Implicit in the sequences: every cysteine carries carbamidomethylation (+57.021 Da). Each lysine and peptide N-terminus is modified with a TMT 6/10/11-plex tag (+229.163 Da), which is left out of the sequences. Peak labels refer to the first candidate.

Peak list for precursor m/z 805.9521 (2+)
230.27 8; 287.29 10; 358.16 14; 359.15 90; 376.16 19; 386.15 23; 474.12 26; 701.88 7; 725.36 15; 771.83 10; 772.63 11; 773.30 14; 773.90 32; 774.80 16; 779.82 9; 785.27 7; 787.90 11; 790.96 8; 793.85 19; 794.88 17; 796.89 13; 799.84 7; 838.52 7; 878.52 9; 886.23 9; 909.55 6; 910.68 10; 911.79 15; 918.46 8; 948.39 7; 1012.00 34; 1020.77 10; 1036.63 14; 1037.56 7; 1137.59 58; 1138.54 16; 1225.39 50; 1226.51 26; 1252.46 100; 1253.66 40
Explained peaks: b1 at 287.29, a2 at 358.16, y3 at 359.15, b2 at 386.15, y4 at 474.12, b5 at 725.36, y7 at 773.30, p-H2O 2+ at 796.89, b6 at 838.52, b7 at 909.55, b9 at 1137.59, b9 13C at 1138.54, y11 at 1225.39, y11 13C at 1226.51, b10 at 1252.46, b10 13C at 1253.66
Proposed sequence: GVPIEIALDDPSR, probability 99%
Elemental formula: C68[13C]4H120N17[15N]O23
Monoisotopic mass: 1609.8878 Da
Precursor error: +1.1 ppm
Explained intensity: 62%
Bond coverage: 7 of 12
Source protein: Neuronal cell adhesion molecule (Nrcam, Q810U4)
Location: 392-404
Species: Mus musculus
Observed mass: 1609.890 Da
Termini: one end was not made by the enzyme
Residues the ladder does not order: P3-E5, L8-D9, P11-R13

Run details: The study's record names Homo sapiens and Mus musculus. The sample: material: hippocampus; tmt channels: Ubqln2 knockout and wild type littermates mixed; method: TMT10-plex SPS-MS3, Orbitrap Fusion; fraction: 2. The peptides result from digestion with trypsin. Fragmented by CID. Fragment m/z values are accurate only to about 0.5.